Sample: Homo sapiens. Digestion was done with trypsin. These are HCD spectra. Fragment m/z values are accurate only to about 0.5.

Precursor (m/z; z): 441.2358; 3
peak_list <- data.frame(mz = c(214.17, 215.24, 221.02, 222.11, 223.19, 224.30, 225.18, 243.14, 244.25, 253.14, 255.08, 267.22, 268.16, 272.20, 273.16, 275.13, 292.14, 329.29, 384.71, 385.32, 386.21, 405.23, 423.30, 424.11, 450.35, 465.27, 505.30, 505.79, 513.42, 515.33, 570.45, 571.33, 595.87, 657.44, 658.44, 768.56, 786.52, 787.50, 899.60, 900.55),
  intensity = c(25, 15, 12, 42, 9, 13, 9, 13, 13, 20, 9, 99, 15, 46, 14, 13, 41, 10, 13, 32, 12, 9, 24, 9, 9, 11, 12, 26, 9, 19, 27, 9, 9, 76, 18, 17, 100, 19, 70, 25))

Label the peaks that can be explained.
272.20: y2 +PR, 385.32: y3 +L, 513.42: y4 +K, 570.45: y5 +G, 657.44: y6 +S, 329.29: y6^2, 786.52: y7 +E, 899.60: y8 +L, 450.35: y8^2, 595.87: y10^2 +YQ, 423.30: b3 +MYQ, 267.22: a2, 405.23: b3-H2O or b7^2, 424.11: b3 13C, 571.33: y5 13C, 658.44: y6 13C, 787.50: y7 13C, 900.55: y8 13C

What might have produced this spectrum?
MYQLESGKLPR
Estimated confidence: 99%
Other candidates: nothing close

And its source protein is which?
TBC1 domain family member 7 (TBC1D7, Q9P0N9), residues 111 to 121.

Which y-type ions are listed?
y2, y3, y4, y5, y6, y7, y8 and y10.